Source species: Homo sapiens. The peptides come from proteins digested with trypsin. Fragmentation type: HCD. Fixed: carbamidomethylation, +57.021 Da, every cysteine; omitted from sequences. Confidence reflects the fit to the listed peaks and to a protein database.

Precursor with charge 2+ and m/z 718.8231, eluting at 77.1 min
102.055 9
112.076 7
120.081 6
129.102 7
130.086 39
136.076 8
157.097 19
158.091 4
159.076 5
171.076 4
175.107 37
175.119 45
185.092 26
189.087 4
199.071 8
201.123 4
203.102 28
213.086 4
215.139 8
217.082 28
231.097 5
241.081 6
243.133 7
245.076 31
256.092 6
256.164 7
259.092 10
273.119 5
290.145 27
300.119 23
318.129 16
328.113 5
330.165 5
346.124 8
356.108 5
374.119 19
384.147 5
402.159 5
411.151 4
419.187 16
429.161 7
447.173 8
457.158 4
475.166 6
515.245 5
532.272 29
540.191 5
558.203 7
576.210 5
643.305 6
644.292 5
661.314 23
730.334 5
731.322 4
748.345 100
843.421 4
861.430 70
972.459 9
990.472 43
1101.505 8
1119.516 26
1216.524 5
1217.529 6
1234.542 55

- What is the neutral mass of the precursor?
  1435.632 Da, calculated as (m/z − 1.00728) × 2.

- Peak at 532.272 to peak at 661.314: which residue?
  Difference 129.042, in line with glutamate (E) (residue mass 129.043).

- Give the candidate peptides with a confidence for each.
  TTDEELSELEDR - 0.99

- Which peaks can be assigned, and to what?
  175.119 y1; 290.145 y2; 419.187 y3; 532.272 y4; 661.314 y5; 748.345 y6; 861.430 y7; 990.472 y8; 1119.516 y9; 1234.542 y10; 203.102 b2; 318.129 b3; 447.173 b4; 576.210 b5; 158.091 y1-NH3; 273.119 y2-NH3; 402.159 y3-NH3; 515.245 y4-NH3; 643.305 y5-H2O; 644.292 y5-NH3; 730.334 y6-H2O; 731.322 y6-NH3; 843.421 y7-H2O; 972.459 y8-H2O; 1101.505 y9-H2O; 1216.524 y10-H2O; 185.092 b2-H2O; 300.119 b3-H2O; 429.161 b4-H2O; 558.203 b5-H2O; 175.107 a2; 189.087 TD-CO internal; 199.071 TD-H2O internal; 201.123 LS internal; 215.139 EL-CO internal; 217.082 TD internal; 231.097 EE-CO internal; 241.081 EE-H2O internal; 243.133 EL internal; 245.076 DE internal; 259.092 EE internal; 328.113 TDE-H2O internal; 330.165 ELS internal; 346.124 TDE internal; 356.108 DEE-H2O internal; 374.119 DEE internal; 475.166 TDEE internal; 102.055 imm. E; 1217.529 y10-H2O isotope

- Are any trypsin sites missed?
  None.

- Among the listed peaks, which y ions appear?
  y1, y2, y3, y4, y5, y6, y7, y8, y9 and y10.

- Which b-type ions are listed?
  b2, b3, b4 and b5.

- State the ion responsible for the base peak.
  It is y6 at m/z 748.345: the last 6 residues (SELEDR), charge 1+.